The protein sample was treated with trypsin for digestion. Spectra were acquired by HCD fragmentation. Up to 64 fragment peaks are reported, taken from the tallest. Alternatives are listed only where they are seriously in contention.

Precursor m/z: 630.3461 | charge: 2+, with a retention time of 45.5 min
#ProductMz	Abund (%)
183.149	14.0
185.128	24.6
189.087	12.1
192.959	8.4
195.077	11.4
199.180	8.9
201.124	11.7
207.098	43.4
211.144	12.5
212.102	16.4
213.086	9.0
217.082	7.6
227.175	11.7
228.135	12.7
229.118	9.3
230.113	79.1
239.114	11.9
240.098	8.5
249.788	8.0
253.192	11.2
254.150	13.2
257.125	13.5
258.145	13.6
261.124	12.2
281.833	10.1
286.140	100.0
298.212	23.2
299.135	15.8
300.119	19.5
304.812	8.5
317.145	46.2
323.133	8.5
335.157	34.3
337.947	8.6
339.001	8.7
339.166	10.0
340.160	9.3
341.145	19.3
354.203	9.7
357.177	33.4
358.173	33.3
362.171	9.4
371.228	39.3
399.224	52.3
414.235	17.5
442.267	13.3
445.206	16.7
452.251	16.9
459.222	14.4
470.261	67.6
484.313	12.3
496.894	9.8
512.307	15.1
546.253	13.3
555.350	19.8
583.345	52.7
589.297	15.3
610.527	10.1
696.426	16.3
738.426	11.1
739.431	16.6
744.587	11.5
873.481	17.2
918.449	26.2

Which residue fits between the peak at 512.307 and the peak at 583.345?
A residue mass of 71.037, that of alanine (A), matches the observed gap of 71.038.

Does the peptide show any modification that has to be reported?
Nope.

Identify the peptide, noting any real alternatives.
IGDILAITQQTS (0.99)

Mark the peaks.
ion	m/z
y2-18	189.087
y2	207.098
a3	258.145
b3	286.140
int ILA	298.212
y3-18	317.145
y3	335.157
int TQQ-18	340.160
int TQQ	358.173
a4	371.228
b4	399.224
int AITQ	414.235
y4-18	445.206
int TQQT	459.222
a5	484.313
b5	512.307
y5-18	546.253
a6	555.350
b6	583.345
b7	696.426

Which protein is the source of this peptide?
Isochorismate synthase MenF (menF, Q8KBE9), residues 477 to 488.

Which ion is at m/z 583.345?
The peak at m/z 583.345 is assigned to b6, which represents the first 6 residues (IGDILA), charge 1+.